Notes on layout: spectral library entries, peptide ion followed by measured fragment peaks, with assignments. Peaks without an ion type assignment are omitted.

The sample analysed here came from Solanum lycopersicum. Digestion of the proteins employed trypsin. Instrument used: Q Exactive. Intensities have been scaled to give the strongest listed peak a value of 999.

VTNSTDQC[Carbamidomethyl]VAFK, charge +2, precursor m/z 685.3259
mz:120.081 ab:678 F immonium; mz:129.102 ab:769 y1-H2O; mz:130.086 ab:208 y1-NH3; mz:147.113 ab:899 y1; mz:173.128 ab:999 a2; mz:183.113 ab:424 b2-H2O;
mz:201.123 ab:911 b2; mz:294.182 ab:926 y2; mz:365.218 ab:622 y3; mz:624.319 ab:204 y5; mz:752.374 ab:528 y6; mz:968.450 ab:686 y8;
mz:1055.483 ab:882 y9; mz:1169.518 ab:953 y10
Estimated probability: 0.99

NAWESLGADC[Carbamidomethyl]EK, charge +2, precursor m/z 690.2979
mz:129.102 ab:171 y1-H2O; mz:130.086 ab:73 y1-NH3; mz:147.113 ab:163 y1; mz:158.093 ab:475 a2; mz:159.092 ab:999 W immonium; mz:186.087 ab:292 b2;
mz:244.094 ab:21 int(GAD); mz:258.123 ab:68 int(AW); mz:258.147 ab:28 y2-H2O; mz:276.155 ab:22 y2; mz:288.134 ab:43 int(WE-CO); mz:290.082 ab:39 int(C[Carbamidomethyl]E);
mz:316.129 ab:152 int(WE); mz:355.140 ab:45 b3-NH3; mz:372.166 ab:352 b3; mz:403.163 ab:35 int(WES); mz:436.186 ab:280 y3; mz:501.209 ab:70 b4;
mz:551.214 ab:156 y4; mz:622.253 ab:117 y5; mz:679.271 ab:678 y6; mz:792.352 ab:226 y7; mz:861.376 ab:26 y8-H2O; mz:879.387 ab:710 y8;
mz:990.415 ab:263 y9-H2O; mz:1008.430 ab:545 y9; mz:1194.506 ab:261 y10
Estimated probability: 0.99

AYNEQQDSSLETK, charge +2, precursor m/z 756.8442
mz:129.102 ab:251 y1-H2O; mz:136.076 ab:928 Y immonium; mz:147.112 ab:164 y1; mz:207.114 ab:999 a2; mz:244.092 ab:184 int(NE); mz:248.161 ab:517 y2;
mz:664.355 ab:234 y6; mz:779.377 ab:283 y7; mz:907.436 ab:304 y8; mz:1018.462 ab:236 y9-NH3; mz:1278.579 ab:220 y11
Estimated probability: 0.99

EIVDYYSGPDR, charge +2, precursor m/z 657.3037
mz:136.076 ab:578 Y immonium; mz:175.119 ab:266 y1; mz:215.139 ab:999 a2; mz:225.124 ab:181 b2-H2O; mz:243.134 ab:407 b2; mz:324.193 ab:51 b3-H2O;
mz:370.173 ab:60 y3-NH3; mz:439.221 ab:176 b4-H2O; mz:444.220 ab:81 y4; mz:531.254 ab:553 y5; mz:694.315 ab:606 y6; mz:857.374 ab:481 y7;
mz:972.405 ab:716 y8; mz:1071.471 ab:643 y9
Estimated probability: 0.99

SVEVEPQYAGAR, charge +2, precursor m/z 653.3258
mz:159.113 ab:564 a2; mz:169.098 ab:15 b2-H2O; mz:175.119 ab:63 y1; mz:187.107 ab:372 b2; mz:201.124 ab:115 int(VE-CO); mz:211.108 ab:59 int(VE-H2O);
mz:226.119 ab:83 int(PQ); mz:229.119 ab:64 int(VE); mz:288.155 ab:17 a3; mz:298.140 ab:27 b3-H2O; mz:303.178 ab:47 y3; mz:316.150 ab:338 b3;
mz:374.215 ab:45 y4; mz:381.699 ab:103 y7 2+; mz:387.225 ab:28 a4; mz:389.183 ab:21 int(PQY); mz:415.219 ab:56 b4; mz:537.281 ab:68 y5;
mz:665.339 ab:31 y6; mz:745.359 ab:19 y7-NH3; mz:762.389 ab:999 y7; mz:873.423 ab:51 y8-H2O; mz:891.430 ab:386 y8; mz:990.502 ab:237 y9;
mz:1101.532 ab:23 y10-H2O; mz:1119.543 ab:209 y10
Estimated probability: 0.99